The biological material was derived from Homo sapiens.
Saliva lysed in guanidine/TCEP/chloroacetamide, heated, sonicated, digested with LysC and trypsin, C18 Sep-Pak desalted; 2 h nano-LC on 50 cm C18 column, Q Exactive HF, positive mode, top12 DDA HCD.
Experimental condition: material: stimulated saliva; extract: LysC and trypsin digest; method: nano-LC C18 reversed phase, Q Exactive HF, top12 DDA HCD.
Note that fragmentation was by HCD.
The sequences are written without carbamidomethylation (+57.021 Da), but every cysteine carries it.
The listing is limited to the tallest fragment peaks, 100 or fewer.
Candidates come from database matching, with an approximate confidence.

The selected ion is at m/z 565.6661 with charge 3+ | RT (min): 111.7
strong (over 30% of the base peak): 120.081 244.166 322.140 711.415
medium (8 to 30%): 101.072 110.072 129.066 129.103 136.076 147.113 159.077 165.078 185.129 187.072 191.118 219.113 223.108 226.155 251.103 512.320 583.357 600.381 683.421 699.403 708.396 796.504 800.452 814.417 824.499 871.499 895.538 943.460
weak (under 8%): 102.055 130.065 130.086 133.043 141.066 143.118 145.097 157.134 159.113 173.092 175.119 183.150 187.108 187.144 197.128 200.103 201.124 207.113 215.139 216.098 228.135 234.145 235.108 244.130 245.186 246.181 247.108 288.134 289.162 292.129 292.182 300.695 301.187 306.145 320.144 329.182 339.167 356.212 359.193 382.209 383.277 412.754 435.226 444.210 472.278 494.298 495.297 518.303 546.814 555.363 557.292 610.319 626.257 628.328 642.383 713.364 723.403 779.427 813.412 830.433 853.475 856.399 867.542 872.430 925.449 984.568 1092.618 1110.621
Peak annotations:
101.072,Q immonium
102.055,E immonium
129.103,y1-H2O
130.086,y1-NH3
141.066,int. TG-H2O
145.097,int. AT-CO
147.113,y1
157.134,int. IA-CO
159.077,int. TG
173.092,int. AT
185.129,int. IA
200.103,int. AQ
216.098,int. TGG
226.155,y2-H2O
228.135,int. GGI
244.166,y2
292.182,b5++
329.182,int. TGGI
356.212,b6++
359.193,y3
383.277,b3
412.754,b7++
472.278,y4
495.297,b4-NH3
512.320,b4
518.303,b10-H2O++
546.814,b11-H2O++
555.363,a5
583.357,b5
642.383,y6
683.421,a6
699.403,y7
711.415,b6
796.504,a7
800.452,y8
824.499,b7
853.475,y9-H2O
867.542,a8
895.538,b8
984.568,y10
1092.618,b11-H2O
1110.621,b11
Top hit: RLLEAQIATGGIIDPK
Reliability: 99%
Mods: none
Formula: C75H131N21O23
Calculated monoisotopic mass: 1693.9727 Da
Error: +2.2 ppm
Backbone bonds with an ion: 13 of 15
From protein: Desmoplakin (DSP, P15924)
Organism: Homo sapiens